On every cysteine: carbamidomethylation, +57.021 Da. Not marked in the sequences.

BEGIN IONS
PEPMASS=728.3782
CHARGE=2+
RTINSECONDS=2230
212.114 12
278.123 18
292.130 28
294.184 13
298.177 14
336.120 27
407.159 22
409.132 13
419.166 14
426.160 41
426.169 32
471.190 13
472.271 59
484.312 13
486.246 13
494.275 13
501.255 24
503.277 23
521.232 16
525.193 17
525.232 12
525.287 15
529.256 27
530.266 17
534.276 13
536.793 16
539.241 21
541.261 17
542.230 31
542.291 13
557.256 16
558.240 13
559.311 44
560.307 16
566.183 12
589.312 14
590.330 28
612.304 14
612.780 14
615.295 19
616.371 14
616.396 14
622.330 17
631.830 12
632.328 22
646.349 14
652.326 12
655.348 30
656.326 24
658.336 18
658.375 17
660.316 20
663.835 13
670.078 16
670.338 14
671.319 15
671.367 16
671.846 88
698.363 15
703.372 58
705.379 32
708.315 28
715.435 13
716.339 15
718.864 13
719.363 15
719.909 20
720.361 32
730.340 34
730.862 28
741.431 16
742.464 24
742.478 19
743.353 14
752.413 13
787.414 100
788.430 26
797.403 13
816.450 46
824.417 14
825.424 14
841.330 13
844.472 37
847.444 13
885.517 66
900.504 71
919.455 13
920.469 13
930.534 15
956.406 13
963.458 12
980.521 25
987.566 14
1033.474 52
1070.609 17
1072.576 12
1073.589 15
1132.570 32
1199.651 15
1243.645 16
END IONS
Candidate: LEAYYLALTNER
Estimated confidence: 90%
Formula: C66H102N16O21; Monoisotopic mass: 1454.7405 Da; Error: +0.9 ppm; Bond coverage: 4 of 11
Marked peaks: 632.328 is y5; 703.372 is y6; 816.450 is y7; 671.846 is y11^2; 824.417 is b7; 719.363 is parent-H2O^2; 825.424 is b7 iso1
Further peaks fit a co-eluting peptide: EQEGLIDISPLDK (2+), giving 557.256 is b5; 559.311 is y5; 670.338 is b6; 787.414 is y7; 900.504 is y8; 1070.609 is y10; 1199.651 is y11

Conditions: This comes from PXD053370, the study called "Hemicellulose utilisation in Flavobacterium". The sample was prepared from Flavobacterium sp. F52. Sample conditions: strain: DSM2064 (UW101); material: whole cells; medium: minimal A medium with xyloglucan. The protease here was trypsin. MS/MS acquired on Orbitrap Fusion.